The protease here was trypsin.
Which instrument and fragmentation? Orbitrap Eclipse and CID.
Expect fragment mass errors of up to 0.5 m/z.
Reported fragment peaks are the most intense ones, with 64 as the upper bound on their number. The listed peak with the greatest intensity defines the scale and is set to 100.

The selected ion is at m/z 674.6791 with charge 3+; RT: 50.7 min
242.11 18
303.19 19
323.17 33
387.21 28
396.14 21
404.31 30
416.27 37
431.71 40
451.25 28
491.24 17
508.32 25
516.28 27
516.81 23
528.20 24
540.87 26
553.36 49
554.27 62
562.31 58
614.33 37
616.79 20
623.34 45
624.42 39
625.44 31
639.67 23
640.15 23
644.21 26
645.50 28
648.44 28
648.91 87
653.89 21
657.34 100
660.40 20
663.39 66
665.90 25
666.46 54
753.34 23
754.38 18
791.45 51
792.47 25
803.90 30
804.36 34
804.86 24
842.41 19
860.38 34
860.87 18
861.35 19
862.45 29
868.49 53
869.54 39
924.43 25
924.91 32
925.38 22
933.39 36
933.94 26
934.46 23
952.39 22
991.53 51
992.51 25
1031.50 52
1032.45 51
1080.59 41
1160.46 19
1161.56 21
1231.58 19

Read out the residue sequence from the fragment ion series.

The neutral mass is 2021.015 Da for the 3+ precursor at m/z 674.6791.

y series, read from the C-terminus, beginning at water plus a proton (19.018):
y2 303.19: +284.17 = possibly F + H, or H + M(+15.99), or Q + R
y3 416.27: +113.08 = L/I
y4 553.36: +137.09 = H
y6 753.34: +199.98 = possibly A + E, or L/I + S, or T + V
y7 868.49: +115.15 = D
y8 1031.50: +163.01 = Y
y9 1160.46: +128.96 = E
y10 1231.58: +71.12 = A
Between the last y ion and the whole peptide (MH+): 790.44 = an open gap

With a proton (1.007) as the starting point, the b ladder from the N-terminus reads:
b1 404.31: +403.30 = V with the terminal +304.21
b2 491.24: +86.93 = S
b3 562.31: +71.07 = A
b4 663.39: +101.08 = T
b5 791.45: +128.06 = Q
b6 862.45: +71.00 = A
b7 991.53: +129.08 = E

Reading, N- to C-terminus: (tmtpro)-VSATQAEYD<199.98>HL<284.17> (unresolved stretches are given as masses). Any L could be I.

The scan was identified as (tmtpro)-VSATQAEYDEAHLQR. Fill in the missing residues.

199.98 Da is EA, whose residues add up to 200.080.
284.17 Da is QR, whose residues add up to 284.160.
The whole peptide comes to 2021.014 Da, against 2021.015 measured.

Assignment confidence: near certain, 99%
Identified fragments: 303.19 [y2], 404.31 [b1], 416.27 [y3], 491.24 [b2], 516.28 [y8^2], 553.36 [y4], 562.31 [b3], 645.50 [b4-H2O], 663.39 [b4], 753.34 [y6], 791.45 [b5], 792.47 [b5 M+1], 804.36 [b12^2], 860.38 [b13^2], 862.45 [b6], 868.49 [y7], 924.91 [b14^2], 991.53 [b7], 992.51 [b7 M+1], 1031.50 [y8], 1160.46 [y9], 1231.58 [y10]